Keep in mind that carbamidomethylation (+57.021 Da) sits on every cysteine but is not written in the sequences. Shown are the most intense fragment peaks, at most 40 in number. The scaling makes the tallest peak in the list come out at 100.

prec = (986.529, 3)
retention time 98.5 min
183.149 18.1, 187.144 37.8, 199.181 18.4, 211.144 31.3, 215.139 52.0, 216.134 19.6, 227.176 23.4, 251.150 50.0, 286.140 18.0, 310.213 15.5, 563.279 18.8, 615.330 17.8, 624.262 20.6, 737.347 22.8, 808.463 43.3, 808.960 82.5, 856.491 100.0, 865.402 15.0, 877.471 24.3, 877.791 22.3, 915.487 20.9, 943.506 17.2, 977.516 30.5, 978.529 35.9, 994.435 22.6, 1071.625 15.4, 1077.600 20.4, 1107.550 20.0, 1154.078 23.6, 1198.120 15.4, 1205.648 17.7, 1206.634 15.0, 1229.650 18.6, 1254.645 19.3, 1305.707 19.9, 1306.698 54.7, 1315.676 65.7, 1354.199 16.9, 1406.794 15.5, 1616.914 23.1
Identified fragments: 1229.65: y11 | 615.33: y11 2+ | 915.49: y16 2+ | 1154.08: y20 2+ | 1315.68: y23 2+ +PLI | 215.14: b2 +TI | 977.52: b17 2+ | 310.21: b3-H2O | 187.14: a2
Leading candidate: TIIPLISQ(+0.98)CTPKVEFPQDQLTTLTGR
Est. probability: 0.55
Runners-up: something else (prob. 0.45)
Observed mass: 2956.565 Da

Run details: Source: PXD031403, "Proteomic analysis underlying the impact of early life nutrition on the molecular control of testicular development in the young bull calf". Sample source (organism): Bos taurus. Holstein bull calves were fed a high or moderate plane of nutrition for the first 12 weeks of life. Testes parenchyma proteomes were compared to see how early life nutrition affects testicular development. Sample details: material: testes parenchyma. Protease: trypsin. Run on Q Exactive, fragmented with HCD.